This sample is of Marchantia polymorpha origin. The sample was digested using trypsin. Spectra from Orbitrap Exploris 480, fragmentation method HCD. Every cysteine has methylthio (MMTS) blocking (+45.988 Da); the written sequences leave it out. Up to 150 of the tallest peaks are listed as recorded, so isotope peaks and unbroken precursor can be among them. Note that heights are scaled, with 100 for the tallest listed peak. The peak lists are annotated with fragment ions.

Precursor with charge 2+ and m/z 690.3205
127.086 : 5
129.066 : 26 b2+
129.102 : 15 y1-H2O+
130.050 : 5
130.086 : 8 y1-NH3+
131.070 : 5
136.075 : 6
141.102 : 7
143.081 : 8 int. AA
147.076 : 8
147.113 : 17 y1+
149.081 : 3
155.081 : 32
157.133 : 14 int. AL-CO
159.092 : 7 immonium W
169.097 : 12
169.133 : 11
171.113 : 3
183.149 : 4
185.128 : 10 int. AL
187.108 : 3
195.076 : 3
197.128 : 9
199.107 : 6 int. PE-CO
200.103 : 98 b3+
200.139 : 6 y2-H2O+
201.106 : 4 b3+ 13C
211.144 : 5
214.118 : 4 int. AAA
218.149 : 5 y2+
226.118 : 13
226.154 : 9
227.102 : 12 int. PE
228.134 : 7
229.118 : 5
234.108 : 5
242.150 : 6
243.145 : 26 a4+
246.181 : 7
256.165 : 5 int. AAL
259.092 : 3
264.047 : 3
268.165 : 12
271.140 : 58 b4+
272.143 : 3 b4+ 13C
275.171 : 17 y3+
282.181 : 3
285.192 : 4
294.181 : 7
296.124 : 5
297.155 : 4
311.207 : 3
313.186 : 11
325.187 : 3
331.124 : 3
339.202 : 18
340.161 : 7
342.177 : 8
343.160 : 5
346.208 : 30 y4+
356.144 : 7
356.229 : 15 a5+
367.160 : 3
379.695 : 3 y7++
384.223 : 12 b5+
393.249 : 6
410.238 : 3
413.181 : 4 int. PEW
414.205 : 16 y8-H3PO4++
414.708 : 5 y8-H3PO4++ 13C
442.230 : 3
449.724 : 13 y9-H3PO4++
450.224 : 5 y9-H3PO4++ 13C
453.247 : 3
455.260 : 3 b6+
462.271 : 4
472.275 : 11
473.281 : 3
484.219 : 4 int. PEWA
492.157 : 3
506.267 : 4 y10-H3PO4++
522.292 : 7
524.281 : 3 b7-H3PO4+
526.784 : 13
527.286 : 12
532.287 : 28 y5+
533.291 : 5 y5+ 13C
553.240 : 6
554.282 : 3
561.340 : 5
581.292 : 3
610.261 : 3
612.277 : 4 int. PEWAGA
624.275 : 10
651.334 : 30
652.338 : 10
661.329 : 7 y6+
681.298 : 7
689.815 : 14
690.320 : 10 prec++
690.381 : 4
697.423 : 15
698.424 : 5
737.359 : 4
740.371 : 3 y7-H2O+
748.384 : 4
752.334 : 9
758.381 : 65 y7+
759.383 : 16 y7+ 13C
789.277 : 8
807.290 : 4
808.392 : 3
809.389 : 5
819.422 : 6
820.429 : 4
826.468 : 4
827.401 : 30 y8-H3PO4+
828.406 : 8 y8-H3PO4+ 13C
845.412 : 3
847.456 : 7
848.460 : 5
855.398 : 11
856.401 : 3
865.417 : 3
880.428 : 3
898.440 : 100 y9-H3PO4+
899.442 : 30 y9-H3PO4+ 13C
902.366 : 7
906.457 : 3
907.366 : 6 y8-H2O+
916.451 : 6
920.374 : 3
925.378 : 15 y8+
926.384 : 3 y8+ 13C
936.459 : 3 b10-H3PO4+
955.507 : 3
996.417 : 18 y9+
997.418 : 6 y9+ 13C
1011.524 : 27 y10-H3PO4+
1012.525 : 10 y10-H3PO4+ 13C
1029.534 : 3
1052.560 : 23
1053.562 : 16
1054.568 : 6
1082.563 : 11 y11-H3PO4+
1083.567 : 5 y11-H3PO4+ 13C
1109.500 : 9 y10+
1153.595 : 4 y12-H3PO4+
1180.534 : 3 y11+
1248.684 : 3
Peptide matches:
1. GAAALAS(ph)PEWAGAK - confident, 99%
Modified residues: phosphorylation on S7; Calculated monoisotopic mass: 1378.6282 Da; Mass error: -1.3 ppm; Matched intensity: 59%; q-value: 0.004; From protein: non-specific serine/threonine protein kinase (AXG93_2587s1380, A0A176WSA1); Measured neutral mass: 1378.626 Da